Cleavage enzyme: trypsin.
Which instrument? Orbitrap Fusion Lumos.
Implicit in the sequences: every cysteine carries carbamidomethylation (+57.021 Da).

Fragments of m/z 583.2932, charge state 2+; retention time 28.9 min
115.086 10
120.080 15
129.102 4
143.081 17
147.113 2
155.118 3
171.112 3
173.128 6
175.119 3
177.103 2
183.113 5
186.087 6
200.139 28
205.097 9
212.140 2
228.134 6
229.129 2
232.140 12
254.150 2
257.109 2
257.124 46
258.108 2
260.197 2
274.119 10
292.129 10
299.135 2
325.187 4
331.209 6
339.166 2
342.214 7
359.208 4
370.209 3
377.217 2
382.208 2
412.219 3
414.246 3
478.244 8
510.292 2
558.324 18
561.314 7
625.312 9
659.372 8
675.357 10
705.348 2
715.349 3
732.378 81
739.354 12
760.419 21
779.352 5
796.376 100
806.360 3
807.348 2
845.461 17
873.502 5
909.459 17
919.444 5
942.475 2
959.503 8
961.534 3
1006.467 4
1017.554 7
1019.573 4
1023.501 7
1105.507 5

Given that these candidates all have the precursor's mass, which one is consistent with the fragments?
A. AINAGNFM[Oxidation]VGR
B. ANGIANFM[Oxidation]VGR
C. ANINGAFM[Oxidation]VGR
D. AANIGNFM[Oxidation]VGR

AANIGNFM[Oxidation]VGR, candidate D. Per candidate, the matched b and y ions number 8 for A, 7 for B, 6 for C and 12 for D.

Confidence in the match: very strong, 99%
Annotation:
ion	m/z
a2	115.086
immonium F	120.080
b2	143.081
internal-IG	171.112
y1	175.119
internal-AN	186.087
internal-NI-CO	200.139
internal-NI	228.134
a3	229.129
y2	232.140
b3	257.124
y3	331.209
a4	342.214
b4	370.209
y4-CH4SO	414.246
y4	478.244
y5-CH4SO	561.314
y5	625.312
y6-CH4SO	675.357
y7-CH4SO	732.378
y6	739.354
y7-NH3	779.352
y7	796.376
y8-CH4SO	845.461
y8	909.459
y9-CH4SO	959.503
y9	1023.501